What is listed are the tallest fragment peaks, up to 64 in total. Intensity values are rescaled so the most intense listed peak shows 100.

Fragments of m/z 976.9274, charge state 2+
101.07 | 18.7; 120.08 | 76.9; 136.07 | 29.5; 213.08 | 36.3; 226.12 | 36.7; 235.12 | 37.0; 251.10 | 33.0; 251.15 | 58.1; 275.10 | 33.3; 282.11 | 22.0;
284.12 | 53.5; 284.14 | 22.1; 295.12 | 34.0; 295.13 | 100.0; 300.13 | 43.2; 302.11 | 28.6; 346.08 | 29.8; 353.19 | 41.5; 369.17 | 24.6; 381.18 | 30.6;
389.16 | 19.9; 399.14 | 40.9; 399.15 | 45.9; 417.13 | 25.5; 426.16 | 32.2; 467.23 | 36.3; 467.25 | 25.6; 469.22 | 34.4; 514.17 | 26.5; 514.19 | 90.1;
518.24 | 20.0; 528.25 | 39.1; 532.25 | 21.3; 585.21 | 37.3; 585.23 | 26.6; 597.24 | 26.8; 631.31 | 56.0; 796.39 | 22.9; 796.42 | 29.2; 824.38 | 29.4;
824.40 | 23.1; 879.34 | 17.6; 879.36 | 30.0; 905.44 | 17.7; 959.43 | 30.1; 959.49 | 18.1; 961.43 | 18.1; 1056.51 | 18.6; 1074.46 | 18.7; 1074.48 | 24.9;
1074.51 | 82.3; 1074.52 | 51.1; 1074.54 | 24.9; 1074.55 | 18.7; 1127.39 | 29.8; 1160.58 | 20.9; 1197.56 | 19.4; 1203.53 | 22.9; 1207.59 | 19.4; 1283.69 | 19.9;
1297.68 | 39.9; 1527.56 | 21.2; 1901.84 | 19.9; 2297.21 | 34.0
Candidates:
  IHPDSVFYDPADDDAFE [90%]
PTMs: none
Intensity explained: 30%
Bonds covered: 5 of 16
Protein match: Integral membrane protein DGCR2/IDD (DGCR2, P98153)
Observed mass: 1951.840 Da
Stretches of unproven order: I1-H2, P3-F7, P10-A15, F16-E17
Assignments: 295.13 y2; 120.08 immonium F; 251.15 b2; 631.31 b6-H2O; 284.12 int DPA; 399.15 int DPAD; 585.21 int PADDDA; 426.16 int FYD; 136.07 immonium Y; 417.13 int ADDD; 1074.48 b9; 796.39 b7; 532.25 b5-H2O; 1056.51 b9-H2O; 959.49 b8; 879.34 y8

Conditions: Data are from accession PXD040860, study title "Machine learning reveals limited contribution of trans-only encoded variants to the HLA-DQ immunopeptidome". Species: Homo sapiens. Sample details: run type: fraction series; strain: IHW09023; material: HLA-homozygous B lymphoblastoid cells; medium: RPMI with 15% fetal bovine serum and sodium pyruvate; extract: HLA-DQ-bound peptides (SPVL3 antibody affinity eluate); fraction: RP-HPLC fraction 23. Which protease was used? None; the peptides were measured undigested. Tandem mass spectra were obtained on TripleTOF 5600.